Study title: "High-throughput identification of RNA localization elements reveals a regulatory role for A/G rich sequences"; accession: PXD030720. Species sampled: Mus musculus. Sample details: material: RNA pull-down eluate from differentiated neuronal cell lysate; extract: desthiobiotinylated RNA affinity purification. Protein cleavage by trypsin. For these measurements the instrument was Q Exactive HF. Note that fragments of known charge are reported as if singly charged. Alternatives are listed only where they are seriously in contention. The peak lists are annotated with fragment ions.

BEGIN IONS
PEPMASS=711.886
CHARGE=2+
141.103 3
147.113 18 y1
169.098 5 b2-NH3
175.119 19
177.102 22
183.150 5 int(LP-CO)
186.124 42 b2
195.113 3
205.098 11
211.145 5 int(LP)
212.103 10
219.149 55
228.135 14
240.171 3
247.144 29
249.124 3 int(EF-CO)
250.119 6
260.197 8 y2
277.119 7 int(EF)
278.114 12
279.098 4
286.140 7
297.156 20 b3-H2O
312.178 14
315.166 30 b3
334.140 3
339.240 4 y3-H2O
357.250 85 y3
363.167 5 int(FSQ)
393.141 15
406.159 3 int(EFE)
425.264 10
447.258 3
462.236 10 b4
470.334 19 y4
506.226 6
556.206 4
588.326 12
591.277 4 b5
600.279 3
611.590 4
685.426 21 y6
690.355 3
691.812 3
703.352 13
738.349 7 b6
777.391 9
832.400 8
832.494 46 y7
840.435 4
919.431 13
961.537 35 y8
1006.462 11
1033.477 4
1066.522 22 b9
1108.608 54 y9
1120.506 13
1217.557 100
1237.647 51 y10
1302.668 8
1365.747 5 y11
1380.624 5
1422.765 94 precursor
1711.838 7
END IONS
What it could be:
1. GKEFEFSQLPLK - 0.99
Chemical formula: C67H103N15O19
Calculated monoisotopic mass: 1421.7555 Da
Share of listed intensity explained: 56%
Backbone bonds with an ion: 10 of 11
Species: Mus musculus
Order taken from the database: S7-Q8